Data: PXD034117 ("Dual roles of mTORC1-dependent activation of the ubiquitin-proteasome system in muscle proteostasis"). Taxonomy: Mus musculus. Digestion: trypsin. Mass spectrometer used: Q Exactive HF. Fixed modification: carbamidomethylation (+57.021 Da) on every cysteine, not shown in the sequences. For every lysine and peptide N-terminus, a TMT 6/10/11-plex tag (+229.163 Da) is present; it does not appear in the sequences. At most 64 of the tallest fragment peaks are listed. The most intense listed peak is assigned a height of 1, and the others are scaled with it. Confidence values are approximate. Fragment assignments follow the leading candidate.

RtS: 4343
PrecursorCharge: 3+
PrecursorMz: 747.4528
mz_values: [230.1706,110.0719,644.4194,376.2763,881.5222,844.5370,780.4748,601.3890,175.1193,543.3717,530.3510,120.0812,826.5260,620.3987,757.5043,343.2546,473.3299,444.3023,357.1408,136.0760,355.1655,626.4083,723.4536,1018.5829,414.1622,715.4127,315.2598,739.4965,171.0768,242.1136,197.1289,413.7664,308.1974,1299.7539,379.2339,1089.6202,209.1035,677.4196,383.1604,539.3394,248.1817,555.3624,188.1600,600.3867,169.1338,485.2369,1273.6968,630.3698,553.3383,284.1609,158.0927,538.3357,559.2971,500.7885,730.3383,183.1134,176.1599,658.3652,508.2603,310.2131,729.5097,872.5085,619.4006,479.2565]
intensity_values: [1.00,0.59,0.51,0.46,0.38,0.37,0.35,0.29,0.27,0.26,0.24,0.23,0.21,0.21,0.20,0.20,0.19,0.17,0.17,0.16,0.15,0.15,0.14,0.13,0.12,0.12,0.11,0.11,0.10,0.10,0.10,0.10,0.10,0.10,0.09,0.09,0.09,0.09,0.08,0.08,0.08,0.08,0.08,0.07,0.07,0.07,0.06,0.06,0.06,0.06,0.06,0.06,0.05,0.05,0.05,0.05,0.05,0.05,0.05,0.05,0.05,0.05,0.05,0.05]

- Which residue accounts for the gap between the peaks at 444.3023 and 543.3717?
  The match is valine (V): gap 99.0694, residue mass 99.0684.

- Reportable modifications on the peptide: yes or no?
  No reportable modification.

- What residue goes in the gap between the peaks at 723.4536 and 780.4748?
  The peaks are 57.0212 apart, matching glycine (G) with residue mass 57.0215.

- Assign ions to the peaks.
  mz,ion
175.1193,y1 +R
555.3624,y5
723.4536,y7 +PA
780.4748,y8 +G
881.5222,y9 +T
1018.5829,y10 +H
1089.6202,y11 +A
1299.7539,y13 +PL
343.2546,b1 +L
444.3023,b2 +T
543.3717,b3 +V
644.4194,b4 +T
757.5043,b5 +I
844.5370,b6 +S
158.0927,y1-17
538.3357,y5-17
500.7885,y10-18(2+)
739.4965,b5-18
826.5260,b6-18
315.2598,a1
729.5097,a5
169.1338,int PV-28
197.1289,int PV
209.1035,int AH
308.1974,int PPL
310.2131,int PVL
379.2339,int PPLA
110.0719,imm. H
230.1706,intact tag

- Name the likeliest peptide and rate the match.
  LTVTISPPLAHTGPAPVLAR [99%]

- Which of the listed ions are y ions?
  y1, y5, y7, y8, y9, y10, y11 and y13.

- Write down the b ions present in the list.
  b1, b2, b3, b4, b5 and b6.

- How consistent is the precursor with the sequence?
  From the calculated m/z, 747.4491, an error of +4.9 ppm follows.